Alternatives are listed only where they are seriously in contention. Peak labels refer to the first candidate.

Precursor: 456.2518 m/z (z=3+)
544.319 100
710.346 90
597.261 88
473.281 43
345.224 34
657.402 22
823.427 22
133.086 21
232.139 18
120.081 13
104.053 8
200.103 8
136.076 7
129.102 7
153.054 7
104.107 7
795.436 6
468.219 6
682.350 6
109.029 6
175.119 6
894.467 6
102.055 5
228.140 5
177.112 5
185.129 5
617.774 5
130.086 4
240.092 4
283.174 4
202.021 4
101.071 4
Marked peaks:
y1 +R 175.119
y2 +G 232.139
y3 +L 345.224
y4 +Q 473.281
y5 +A 544.319
y6 +L 657.402
b4 468.219
b5 +E 597.261
b6 +L 710.346
b7 +L 823.427
b8 +A 894.467
a6 682.350
a7 795.436
int LA 185.129
int AQ 200.103
imm. Q 101.071
imm. E 102.055
Possible sequences:
1. (-17.03)-QRAEELLAQLGR (0.99)
Molecular formula: C58H99N19O19
Intensity explained: 81%

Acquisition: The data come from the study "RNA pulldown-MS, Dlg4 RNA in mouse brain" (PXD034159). Derived from Mus musculus. Conditions of this sample: material: brain lysate; extract: RNA pulldown eluate (biotin elution). The peptides come from proteins digested with trypsin. Instrument | Q Exactive HF.